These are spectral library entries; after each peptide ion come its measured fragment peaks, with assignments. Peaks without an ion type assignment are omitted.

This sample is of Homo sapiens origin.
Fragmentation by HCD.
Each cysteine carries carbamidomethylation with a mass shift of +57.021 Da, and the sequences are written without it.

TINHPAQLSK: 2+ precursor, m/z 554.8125
110.072 -> 1525 = immonium H
129.103 -> 1534 = y1-H2O
130.087 -> 778 = y1-NH3
147.113 -> 1451 = y1
173.129 -> 2615 = internal LS-CO
187.145 -> 6895 = a2
201.125 -> 495 = internal LS
215.140 -> 2061 = b2
216.137 -> 217 = y2-H2O
224.115 -> 638 = internal NH-CO
234.146 -> 2444 = y2
252.110 -> 1980 = internal NH
297.157 -> 1300 = internal PAQ
329.184 -> 583 = b3
347.231 -> 912 = y3
390.723 -> 232 = y7++
410.242 -> 624 = internal PAQL
438.247 -> 2336 = b8++
439.233 -> 1075 = y8-NH3++
447.745 -> 2939 = y8++
466.243 -> 1614 = b4
475.293 -> 196 = y4
497.273 -> 217 = internal PAQLS
504.289 -> 681 = y9++
545.807 -> 742 = precursor-H2O++
625.370 -> 389 = y6-H2O
634.338 -> 549 = b6
643.380 -> 10000 = y6
762.394 -> 1813 = b7
780.434 -> 1792 = y7
858.451 -> 221 = b8-NH3
875.476 -> 903 = b8
877.465 -> 630 = y8-NH3
894.484 -> 3372 = y8
962.506 -> 674 = b9
Match probability: 99%